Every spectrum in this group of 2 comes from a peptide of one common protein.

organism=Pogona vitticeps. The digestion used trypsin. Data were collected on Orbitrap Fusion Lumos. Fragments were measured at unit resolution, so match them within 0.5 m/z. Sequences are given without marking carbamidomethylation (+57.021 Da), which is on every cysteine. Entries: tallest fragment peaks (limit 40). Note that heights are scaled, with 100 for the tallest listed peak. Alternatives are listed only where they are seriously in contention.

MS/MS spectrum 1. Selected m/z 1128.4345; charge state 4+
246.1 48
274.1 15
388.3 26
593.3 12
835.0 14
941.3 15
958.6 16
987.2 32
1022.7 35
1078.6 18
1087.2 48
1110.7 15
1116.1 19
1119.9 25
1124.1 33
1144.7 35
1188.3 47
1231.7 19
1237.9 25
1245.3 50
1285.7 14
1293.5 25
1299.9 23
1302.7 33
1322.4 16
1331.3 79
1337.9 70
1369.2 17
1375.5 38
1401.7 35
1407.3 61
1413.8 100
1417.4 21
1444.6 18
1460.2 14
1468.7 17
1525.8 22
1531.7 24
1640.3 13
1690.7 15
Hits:
#1 CININWRCDNDNDCGDNSDEAGCSHSCSSNQFKCNSGR, 0.99
Matched peaks:
1331.3  y24^2
1337.9  y34^3
1245.3  y22^2
1087.2  y19^2
246.1  a2
1188.3  y21^2
1375.5  y35^3
1144.7  y20^2
1022.7  y18^2
1302.7  y23^2
1124.1  precursor-H2O^4
987.2  y17^2
388.3  b3
1293.5  y23-H2O^2 or y33-H2O^3
1531.7  y13
1299.9  y33^3
1525.8  y27^2
1231.7  y32-H2O^3
1444.6  y12
1468.7  y26^2
1322.4  y24-H2O^2 or y24-NH3^2
958.6  y16^2
1690.7  b13
941.3  y25^3
1110.7  y9
274.1  b2
835.0  y14^2
1640.3  y29^2
593.3  y5

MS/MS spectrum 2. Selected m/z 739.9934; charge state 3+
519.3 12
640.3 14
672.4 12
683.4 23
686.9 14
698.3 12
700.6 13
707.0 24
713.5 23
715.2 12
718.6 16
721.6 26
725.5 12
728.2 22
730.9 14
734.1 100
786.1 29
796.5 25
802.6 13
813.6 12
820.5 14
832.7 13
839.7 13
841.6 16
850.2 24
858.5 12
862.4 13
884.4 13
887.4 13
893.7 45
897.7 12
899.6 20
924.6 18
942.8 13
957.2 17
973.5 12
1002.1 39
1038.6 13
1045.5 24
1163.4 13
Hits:
#1 QSGCSQECEDLKIGYKCR, 0.99
Matched peaks:
734.1  precursor-H2O^3
893.7  y14^2
1002.1  y16^2
786.1  y12^2
721.6  y11^2
796.5  y6
850.2  y13^2
1045.5  y17^2
683.4  y5
924.6  y7
942.8  b16^2
973.5  y15^2

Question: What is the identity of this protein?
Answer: Prolow-density lipoprotein receptor-related protein 1 isoform X1 (LRP1, A0A6J0SDP0).